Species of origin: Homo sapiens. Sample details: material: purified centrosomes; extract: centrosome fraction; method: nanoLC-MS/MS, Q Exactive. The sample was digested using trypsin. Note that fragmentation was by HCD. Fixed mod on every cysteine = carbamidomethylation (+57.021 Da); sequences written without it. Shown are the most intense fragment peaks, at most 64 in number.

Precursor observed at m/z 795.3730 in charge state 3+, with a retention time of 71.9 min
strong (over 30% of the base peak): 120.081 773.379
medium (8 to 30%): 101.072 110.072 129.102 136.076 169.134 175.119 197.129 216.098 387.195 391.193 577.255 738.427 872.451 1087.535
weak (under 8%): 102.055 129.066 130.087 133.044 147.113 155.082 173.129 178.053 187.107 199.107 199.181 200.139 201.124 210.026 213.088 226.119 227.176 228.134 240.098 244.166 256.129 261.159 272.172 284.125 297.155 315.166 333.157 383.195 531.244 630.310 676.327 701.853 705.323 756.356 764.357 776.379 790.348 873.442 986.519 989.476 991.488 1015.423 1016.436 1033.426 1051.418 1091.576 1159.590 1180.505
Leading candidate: VSSEQVCSSSFVSQVPVADSER - very strong, 99%
Molecular formula: C98H158N28O39S; Calculated mass: 2383.0962 Da; Precursor error: +0.4 ppm; Bonds covered: 12 of 21; Source protein: Centrosomal protein of 295 kDa (CEP295, Q9C0D2); Location: 1541-1562; Precursor neutral mass: 2383.097 Da; Order taken from the database: V1-S2, S3-Q5, F11-V12, S13-Q14, A18-D19, S20-E21
Labelled peaks: y1 +R 175.119, y3 +SE 391.193, y5 +AD 577.255, y6 +V 676.327, y7 +P 773.379, y7^2 387.195, y8 +V 872.451, y10 +SQ 1087.535, b2 +VS 187.107, b5 +SEQ 531.244, b6 +V 630.310, b7 +C 790.348, b10 +SSS 1051.418, y7-NH3 756.356, y13-H2O^2 701.853, b3-H2O 256.129, b10-H2O 1033.426, b11-H2O 1180.505, int(VP-CO) 169.134, int(VP) 197.129, int(QV-CO) 200.139, int(SQ) 216.098, int(QV) 228.134, int(VSQ-H2O) 297.155, int(VSQ) 315.166, int(PVAD) 383.195, immonium Q 101.072, immonium E 102.055, immonium F 120.081, immonium C(cam) 133.044